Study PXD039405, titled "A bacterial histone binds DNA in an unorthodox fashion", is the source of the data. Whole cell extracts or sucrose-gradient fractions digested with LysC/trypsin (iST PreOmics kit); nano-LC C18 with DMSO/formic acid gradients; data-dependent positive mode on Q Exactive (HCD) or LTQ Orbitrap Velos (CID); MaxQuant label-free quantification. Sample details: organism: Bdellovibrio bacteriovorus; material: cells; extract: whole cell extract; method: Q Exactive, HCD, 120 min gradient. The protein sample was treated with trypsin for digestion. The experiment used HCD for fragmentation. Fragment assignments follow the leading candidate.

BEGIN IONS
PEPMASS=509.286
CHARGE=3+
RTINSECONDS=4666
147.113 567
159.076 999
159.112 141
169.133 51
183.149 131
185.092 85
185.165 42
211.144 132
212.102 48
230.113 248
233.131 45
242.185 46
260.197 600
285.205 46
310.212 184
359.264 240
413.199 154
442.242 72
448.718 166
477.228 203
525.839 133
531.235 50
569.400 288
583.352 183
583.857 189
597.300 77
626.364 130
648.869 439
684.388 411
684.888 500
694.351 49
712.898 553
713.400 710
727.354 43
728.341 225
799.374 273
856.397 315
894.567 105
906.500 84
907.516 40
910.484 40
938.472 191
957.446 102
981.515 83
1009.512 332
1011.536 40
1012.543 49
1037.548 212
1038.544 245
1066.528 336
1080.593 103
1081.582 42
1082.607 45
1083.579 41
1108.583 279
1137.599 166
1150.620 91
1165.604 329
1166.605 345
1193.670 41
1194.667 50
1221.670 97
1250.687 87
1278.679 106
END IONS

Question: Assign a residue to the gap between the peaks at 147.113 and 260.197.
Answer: Peak-to-peak difference 113.084; matches leucine or isoleucine (L/I), residue mass 113.084.

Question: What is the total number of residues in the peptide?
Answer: A total of 14 residues.

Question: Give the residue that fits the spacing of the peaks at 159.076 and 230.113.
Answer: With a residue mass of 71.037, alanine (A) matches the gap of 71.037.

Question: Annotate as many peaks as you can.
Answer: y1 +K 147.113 | y2 +I 260.197 | y3 +V 359.264 | y5 +PI 569.400 | y5++ 285.205 | y8 +PVE 894.567 | y9++ +R 525.839 | y10++ +D 583.352 | y11++ +M 648.869 | y12++ +A 684.388 | y13++ +G 712.898 | b2 +TG 159.076 | b3 +A 230.113 | b9 957.446 | y2-H2O 242.185 | b3-H2O 212.102 | PIV internal 310.212 | y10++ isotope 583.857 | y12++ isotope 684.888 | y13++ isotope 713.400

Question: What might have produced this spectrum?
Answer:
  TGAMDRPVEPIVIK (prob. 99%)

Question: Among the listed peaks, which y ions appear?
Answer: y1, y2, y3, y5, y8, y9, y10, y11, y12 and y13.